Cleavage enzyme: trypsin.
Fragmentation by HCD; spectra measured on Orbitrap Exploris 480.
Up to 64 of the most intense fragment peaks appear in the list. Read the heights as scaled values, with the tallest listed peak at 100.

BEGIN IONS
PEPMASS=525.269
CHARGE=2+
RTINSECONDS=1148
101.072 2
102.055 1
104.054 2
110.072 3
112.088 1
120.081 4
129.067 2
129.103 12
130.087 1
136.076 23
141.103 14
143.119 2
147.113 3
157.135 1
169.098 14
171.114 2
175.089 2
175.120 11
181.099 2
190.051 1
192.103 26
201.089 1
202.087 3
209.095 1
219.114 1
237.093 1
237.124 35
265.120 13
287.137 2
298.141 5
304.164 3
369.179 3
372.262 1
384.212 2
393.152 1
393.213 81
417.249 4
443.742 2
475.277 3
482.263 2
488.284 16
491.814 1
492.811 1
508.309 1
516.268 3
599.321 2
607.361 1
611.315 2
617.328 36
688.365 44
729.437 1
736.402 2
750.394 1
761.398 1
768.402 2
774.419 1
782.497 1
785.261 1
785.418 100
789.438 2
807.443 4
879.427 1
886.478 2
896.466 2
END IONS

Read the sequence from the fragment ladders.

For the precursor at m/z 525.269 in charge state 2+, the neutral mass is 1048.523 Da.

Take water plus a proton (19.018) as the start and read the y series from the C-terminus:
y1 175.120: +156.102 = R
y2 304.164: +129.044 = E
y3 417.249: +113.085 = L/I
y4 488.284: +71.035 = A
y5 617.328: +129.044 = E
y6 688.365: +71.037 = A
y7 785.418: +97.053 = P
Step from the final y ion to the whole peptide (MH+): 264.11 = possibly T + Y

Partial sequence: [gap 264.11]PAEALER. Each L may be isoleucine.

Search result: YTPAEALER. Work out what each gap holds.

YT weighs 264.111, for the gap of 264.11.
The peptide's calculated mass is 1048.519 Da.

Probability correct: 0.99
Peak assignments: [(175.120, "y1"), (304.164, "y2"), (417.249, "y3"), (488.284, "y4"), (617.328, "y5"), (688.365, "y6"), (785.418, "y7"), (393.213, "y7^2"), (265.120, "b2"), (287.137, "y2-NH3"), (599.321, "y5-H2O"), (384.212, "y7-H2O^2"), (237.124, "a2"), (516.268, "precursor-H2O^2"), (141.103, "internal-PA-CO"), (169.098, "internal-PA"), (201.089, "internal-AE"), (298.141, "internal-PAE"), (369.179, "internal-PAEA"), (482.263, "internal-PAEAL"), (102.055, "imm E"), (112.088, "imm R-NH3"), (136.076, "imm Y")]